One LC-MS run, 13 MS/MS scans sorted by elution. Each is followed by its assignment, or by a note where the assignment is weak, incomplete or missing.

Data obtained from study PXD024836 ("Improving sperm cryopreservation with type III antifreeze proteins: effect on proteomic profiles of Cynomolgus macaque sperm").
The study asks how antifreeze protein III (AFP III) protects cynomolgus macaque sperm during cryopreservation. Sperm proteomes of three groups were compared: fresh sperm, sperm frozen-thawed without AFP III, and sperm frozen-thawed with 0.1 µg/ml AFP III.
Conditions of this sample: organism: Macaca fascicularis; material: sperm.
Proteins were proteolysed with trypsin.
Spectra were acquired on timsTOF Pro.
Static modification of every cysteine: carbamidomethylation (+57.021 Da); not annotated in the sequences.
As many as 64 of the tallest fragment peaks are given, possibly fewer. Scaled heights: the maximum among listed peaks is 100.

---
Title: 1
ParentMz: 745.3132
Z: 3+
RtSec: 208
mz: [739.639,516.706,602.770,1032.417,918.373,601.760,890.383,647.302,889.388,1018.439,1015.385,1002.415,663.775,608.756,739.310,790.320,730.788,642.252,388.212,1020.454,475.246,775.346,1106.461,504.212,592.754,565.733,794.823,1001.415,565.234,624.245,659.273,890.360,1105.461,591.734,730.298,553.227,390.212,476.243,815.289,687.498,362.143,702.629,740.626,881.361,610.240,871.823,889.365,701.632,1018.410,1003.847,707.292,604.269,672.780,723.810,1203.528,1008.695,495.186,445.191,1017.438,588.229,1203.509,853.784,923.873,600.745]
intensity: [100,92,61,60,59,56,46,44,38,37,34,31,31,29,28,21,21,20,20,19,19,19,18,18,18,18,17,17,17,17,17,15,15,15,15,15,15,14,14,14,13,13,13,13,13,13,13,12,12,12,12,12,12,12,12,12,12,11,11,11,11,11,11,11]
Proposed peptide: GGQDHHGTQNPSQDQGN[Deamidated]SPSGK, very likely
Mass error: -9.1 ppm
Share of listed intensity explained: 60%
Fragment assignments: 388.212 y4, 475.246 y5, 647.302 y7, 775.346 y8, 890.383 y9, 1018.439 y10, 1105.461 y11, 553.227 y11++, 601.760 y12++, 495.186 b5, 790.320 b8, 918.373 b9, 1032.417 b10, 516.706 b10++, 565.234 b11++, 608.756 b12++, 672.780 b13++, 730.298 b14++, 923.873 b18++, 1001.415 y10-NH3, 592.754 y12-H2O++, 1015.385 b10-NH3, 663.775 b13-H2O++, 871.823 b17-NH3++, 739.310 prec-H2O+++, 739.639 prec-NH3+++, 565.733 b11++ iso1, 1106.461 y11 iso1

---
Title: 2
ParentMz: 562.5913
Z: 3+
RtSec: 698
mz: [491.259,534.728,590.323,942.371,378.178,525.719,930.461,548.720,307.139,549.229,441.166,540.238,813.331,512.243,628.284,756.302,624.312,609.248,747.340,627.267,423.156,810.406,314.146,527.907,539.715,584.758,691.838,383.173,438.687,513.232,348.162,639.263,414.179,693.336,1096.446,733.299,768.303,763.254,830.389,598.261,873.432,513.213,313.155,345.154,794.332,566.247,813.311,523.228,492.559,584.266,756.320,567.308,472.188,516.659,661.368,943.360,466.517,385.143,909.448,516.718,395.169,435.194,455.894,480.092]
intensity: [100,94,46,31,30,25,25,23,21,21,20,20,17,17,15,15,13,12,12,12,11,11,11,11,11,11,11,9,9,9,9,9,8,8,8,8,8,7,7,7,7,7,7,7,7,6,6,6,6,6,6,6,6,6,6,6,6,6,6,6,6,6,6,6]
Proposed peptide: SSEHVSEGET[Dehydrated]AVLACK, very likely
Mass error: -12.2 ppm
Share of listed intensity explained: 53%
Fragment assignments: 307.139 y2, 378.178 y3, 491.259 y4, 590.323 y5, 661.368 y6, 873.432 y8, 930.461 y9, 691.838 y13++, 441.166 b4, 540.238 b5, 627.267 b6, 314.146 b6++, 756.320 b7, 813.331 b8, 942.371 b9, 513.213 b10++, 1096.446 b11, 548.720 b11++, 598.261 b12++, 747.340 y14-H2O++, 423.156 b4-H2O, 609.248 b6-H2O, 539.715 b11-H2O++, 512.243 a5, 345.154 int LAC

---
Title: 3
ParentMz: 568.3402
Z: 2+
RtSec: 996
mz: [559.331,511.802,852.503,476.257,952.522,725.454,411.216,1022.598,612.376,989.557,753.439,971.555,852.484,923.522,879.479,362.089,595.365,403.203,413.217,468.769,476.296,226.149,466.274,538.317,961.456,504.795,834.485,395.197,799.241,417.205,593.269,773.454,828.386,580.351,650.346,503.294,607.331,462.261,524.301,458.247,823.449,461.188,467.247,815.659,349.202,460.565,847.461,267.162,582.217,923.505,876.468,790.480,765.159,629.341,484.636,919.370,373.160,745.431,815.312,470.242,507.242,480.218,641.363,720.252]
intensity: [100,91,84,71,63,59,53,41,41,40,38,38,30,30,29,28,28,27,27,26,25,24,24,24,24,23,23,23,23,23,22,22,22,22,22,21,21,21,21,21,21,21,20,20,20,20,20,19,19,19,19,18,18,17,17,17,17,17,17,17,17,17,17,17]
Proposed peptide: LVT[Dehydrated]DLTKVHK, toss-up / LVTD[Dehydrated]LTKVHK, toss-up
Fragment assignments (top candidate): 612.376 y5, 725.454 y6, 923.522 y8, 462.261 y8++, 1022.598 y9, 511.802 y9++, 411.216 b4, 524.301 b5, 753.439 b7, 852.503 b8, 989.557 b9, 823.449 y7-NH3, 503.294 y9-NH3++, 607.331 b6-H2O, 834.485 b8-H2O, 971.555 b9-H2O, 559.331 prec-H2O++, 466.274 int TKVH

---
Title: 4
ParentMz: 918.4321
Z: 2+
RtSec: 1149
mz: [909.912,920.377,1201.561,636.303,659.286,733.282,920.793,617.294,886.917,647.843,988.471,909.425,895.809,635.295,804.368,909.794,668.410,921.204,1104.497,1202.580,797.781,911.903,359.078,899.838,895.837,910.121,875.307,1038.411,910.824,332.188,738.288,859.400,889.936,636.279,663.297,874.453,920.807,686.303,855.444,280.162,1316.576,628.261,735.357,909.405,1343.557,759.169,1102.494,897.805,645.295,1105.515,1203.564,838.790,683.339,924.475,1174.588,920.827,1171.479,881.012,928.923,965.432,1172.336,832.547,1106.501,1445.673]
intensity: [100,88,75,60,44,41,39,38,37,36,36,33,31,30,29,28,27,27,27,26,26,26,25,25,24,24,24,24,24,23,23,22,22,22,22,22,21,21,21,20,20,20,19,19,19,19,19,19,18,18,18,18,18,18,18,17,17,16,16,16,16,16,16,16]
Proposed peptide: EVYKDPPLCAW[Oxidation]EANK, long shot
Fragment assignments: 332.188 y3, 663.297 y5, 1104.497 y9, 1316.576 y11, 804.368 y13++, 635.295 b5, 645.295 y5-H2O, 924.475 b8-H2O, 909.425 prec-H2O++, 909.912 prec-NH3++

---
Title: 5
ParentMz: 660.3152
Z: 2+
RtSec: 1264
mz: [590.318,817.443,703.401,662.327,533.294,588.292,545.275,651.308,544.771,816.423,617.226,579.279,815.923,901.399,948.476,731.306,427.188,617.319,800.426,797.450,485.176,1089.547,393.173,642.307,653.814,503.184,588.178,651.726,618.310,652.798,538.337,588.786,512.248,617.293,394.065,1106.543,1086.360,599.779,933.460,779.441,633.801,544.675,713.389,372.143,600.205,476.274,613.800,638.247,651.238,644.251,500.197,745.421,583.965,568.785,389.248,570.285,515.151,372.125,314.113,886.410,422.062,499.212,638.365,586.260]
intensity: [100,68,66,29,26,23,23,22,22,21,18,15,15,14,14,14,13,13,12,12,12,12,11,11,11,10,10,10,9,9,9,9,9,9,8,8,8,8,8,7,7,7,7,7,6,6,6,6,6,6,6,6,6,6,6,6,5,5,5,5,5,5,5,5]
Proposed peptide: SGS[Dehydrated]GTMNLGGSLTR, toss-up / SGSGT[Dehydrated]MNLGGSLTR, long shot / S[Dehydrated]GSGTMNLGGSLTR, long shot
Fragment assignments (top candidate): 389.248 y3, 476.274 y4, 533.294 y5, 590.318 y6, 703.401 y7, 817.443 y8, 948.476 y9, 1106.543 y11, 588.292 y12++, 372.143 b5, 503.184 b6, 617.226 b7, 800.426 y8-NH3, 544.771 y11-H2O++, 579.279 y12-H2O++, 485.176 b6-H2O, 600.205 b7-NH3, 651.308 prec-H2O++, 545.275 y11-H2O++ iso1

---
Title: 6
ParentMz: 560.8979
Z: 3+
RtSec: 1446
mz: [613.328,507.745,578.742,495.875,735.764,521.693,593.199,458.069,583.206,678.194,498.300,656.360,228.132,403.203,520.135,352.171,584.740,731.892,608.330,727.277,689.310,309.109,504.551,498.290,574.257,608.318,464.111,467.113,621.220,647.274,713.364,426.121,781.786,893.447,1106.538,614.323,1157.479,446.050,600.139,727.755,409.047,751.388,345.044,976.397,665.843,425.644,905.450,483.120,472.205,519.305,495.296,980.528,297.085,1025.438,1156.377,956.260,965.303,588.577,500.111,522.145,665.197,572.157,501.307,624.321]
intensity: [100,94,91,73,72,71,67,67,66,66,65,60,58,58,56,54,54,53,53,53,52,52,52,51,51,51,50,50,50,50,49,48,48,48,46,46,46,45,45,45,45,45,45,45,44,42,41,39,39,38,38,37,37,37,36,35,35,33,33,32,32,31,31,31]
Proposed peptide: NLCHMDCHDLLN[Ammonia-loss]R, toss-up
Fragment assignments: 498.300 y4, 613.328 y5, 1025.438 y8, 578.742 y9++, 647.274 y10++, 228.132 b2

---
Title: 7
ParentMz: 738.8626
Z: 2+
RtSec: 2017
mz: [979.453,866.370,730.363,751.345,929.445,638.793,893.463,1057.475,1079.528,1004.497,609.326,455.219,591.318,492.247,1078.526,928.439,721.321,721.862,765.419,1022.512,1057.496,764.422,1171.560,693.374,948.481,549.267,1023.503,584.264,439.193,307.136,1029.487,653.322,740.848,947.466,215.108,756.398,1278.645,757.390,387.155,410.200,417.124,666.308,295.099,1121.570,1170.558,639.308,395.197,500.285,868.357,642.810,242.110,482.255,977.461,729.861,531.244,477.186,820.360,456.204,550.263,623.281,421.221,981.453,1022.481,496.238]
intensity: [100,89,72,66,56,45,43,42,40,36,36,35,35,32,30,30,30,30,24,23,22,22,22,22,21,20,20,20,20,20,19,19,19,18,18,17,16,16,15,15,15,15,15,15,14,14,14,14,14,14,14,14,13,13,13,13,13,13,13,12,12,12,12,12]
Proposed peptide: T[Dehydrated]ASNVEEAFINTAK, long shot / TAS[Dehydrated]NVEEAFINTAK, long shot
Fragment assignments (top candidate): 764.422 y7, 893.463 y8, 1022.512 y9, 1121.570 y10, 242.110 b3, 455.219 b5, 584.264 b6, 1004.497 y9-H2O, 729.861 prec-H2O++

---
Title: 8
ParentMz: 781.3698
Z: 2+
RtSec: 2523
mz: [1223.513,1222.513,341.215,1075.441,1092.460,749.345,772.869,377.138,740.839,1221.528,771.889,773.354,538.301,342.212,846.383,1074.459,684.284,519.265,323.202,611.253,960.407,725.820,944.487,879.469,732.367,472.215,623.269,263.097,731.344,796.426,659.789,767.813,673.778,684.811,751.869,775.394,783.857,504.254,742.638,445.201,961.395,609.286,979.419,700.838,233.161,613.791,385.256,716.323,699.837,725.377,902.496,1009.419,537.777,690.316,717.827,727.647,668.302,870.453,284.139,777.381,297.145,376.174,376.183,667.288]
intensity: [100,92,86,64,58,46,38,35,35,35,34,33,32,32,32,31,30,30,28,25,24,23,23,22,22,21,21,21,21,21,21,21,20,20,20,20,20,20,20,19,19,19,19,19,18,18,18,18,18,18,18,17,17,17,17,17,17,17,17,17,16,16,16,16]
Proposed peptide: NLLFNDNT[Dehydrated]ECLAR, long shot / NLLFNDNTE[Dehydrated]CLAR, long shot / NLLFND[Dehydrated]NTECLAR, long shot
Fragment assignments (top candidate): 519.265 y4, 731.344 y6, 960.407 y8, 1074.459 y9, 1221.528 y10, 611.253 y10++, 341.215 b3, 342.212 y3-NH3, 323.202 b3-H2O, 772.869 prec-NH3++

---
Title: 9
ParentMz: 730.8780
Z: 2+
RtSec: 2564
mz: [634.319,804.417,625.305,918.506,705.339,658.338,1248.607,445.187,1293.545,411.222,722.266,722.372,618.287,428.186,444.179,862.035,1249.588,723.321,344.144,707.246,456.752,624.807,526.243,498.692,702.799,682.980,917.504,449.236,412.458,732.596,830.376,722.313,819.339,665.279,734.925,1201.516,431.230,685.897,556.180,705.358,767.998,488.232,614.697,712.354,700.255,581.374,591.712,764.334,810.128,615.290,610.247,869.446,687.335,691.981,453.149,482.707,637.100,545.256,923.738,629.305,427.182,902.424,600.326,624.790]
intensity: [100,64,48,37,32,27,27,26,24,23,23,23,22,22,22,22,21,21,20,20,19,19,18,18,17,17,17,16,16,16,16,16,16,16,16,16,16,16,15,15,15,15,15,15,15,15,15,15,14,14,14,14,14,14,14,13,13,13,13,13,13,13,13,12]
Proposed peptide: VLTN[Deamidated]DIVAPENFK, likely
Fragment assignments: 634.319 y5, 705.358 y6, 804.417 y7, 917.504 y8, 1248.607 y11, 624.807 y11++, 687.335 y6-H2O, 411.222 b4-H2O, 526.243 b5-H2O, 722.372 prec-NH3++, 344.144 int N[Deamidated]DI

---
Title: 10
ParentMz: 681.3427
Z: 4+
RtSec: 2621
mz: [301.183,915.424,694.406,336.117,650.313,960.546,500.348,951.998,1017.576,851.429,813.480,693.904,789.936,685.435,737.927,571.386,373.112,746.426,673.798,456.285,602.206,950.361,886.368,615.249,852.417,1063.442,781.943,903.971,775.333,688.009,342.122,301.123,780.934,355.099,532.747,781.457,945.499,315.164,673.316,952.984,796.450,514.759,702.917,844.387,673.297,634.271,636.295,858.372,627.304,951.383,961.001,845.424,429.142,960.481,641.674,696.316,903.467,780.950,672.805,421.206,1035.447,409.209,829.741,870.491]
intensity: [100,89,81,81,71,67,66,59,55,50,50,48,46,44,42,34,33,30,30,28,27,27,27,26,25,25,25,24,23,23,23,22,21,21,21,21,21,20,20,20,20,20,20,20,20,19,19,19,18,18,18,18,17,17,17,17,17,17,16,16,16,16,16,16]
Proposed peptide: no confident match

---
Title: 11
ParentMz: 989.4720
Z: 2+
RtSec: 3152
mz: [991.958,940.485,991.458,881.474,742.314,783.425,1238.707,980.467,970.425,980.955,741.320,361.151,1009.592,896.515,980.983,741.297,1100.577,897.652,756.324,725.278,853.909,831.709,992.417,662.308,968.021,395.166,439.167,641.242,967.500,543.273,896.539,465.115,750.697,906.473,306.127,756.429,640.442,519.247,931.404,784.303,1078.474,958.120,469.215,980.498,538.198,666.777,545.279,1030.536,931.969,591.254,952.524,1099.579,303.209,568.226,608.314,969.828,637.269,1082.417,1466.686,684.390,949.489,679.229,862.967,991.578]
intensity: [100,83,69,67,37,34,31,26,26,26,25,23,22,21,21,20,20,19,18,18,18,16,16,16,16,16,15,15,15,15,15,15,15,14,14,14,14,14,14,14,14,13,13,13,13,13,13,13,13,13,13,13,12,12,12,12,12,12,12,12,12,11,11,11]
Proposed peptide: S[Phospho]WLAVNQAFPVSNTHVK, toss-up
Fragment assignments: 881.474 y8, 1099.579 y10, 538.198 b4, 637.269 b5, 439.167 a3, 940.485 prec-H3PO4++, 980.467 prec-H2O++, 980.983 prec-NH3++

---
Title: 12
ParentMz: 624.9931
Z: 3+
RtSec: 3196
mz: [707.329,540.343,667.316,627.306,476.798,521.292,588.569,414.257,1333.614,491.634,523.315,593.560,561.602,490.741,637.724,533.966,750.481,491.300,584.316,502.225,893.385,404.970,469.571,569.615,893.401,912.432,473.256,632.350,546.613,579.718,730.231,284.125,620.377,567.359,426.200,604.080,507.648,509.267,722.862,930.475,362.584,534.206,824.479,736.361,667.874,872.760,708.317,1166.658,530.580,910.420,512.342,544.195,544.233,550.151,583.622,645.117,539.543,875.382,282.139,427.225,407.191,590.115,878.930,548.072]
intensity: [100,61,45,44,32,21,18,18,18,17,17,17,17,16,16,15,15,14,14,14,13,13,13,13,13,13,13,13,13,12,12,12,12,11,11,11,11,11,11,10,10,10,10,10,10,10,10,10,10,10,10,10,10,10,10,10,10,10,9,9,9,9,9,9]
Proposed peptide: KQGLLPLT[Dehydrated]FADPADYNK, long shot
Fragment assignments: 707.329 y6, 893.401 y8, 1333.614 y12, 667.316 y12++, 540.343 b5, 750.481 b7, 1166.658 b11, 632.350 b12++, 667.874 b13++, 407.191 y3-NH3, 875.382 y8-H2O, 523.315 b5-NH3, 620.377 b6-NH3, 627.306 int PLT[Dehydrated]FAD

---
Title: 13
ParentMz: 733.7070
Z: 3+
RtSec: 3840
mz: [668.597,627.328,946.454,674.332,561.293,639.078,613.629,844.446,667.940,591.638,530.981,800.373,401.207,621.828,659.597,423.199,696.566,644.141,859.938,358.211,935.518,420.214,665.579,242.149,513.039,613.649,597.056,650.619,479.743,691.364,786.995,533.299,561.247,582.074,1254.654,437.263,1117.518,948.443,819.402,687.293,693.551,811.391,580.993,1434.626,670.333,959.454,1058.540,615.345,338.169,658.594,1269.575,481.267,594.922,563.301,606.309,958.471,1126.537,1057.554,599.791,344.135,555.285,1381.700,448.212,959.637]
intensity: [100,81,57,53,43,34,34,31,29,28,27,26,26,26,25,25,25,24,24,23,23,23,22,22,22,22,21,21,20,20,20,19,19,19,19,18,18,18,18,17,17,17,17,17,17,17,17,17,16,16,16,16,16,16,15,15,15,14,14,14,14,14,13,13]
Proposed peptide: ASAFALQEQPVVNAVIDDT[Dehydrated]TK, long shot / ASAFALQEQPVVNAVIDDTT[Dehydrated]K, long shot / ASAFALQEQPVVNAVID[Dehydrated]DTTK, long shot / ASAFALQEQPVVNAVIDD[Dehydrated]TTK, long shot
Fragment assignments (top candidate): 561.247 y5, 674.332 y6, 844.446 y8, 958.471 y9, 479.743 y9++, 1057.554 y10, 627.328 y12++, 1381.700 y13, 691.364 y13++, 448.212 b5, 561.293 b6, 946.454 b9, 811.391 y15-NH3++, 800.373 b8-H2O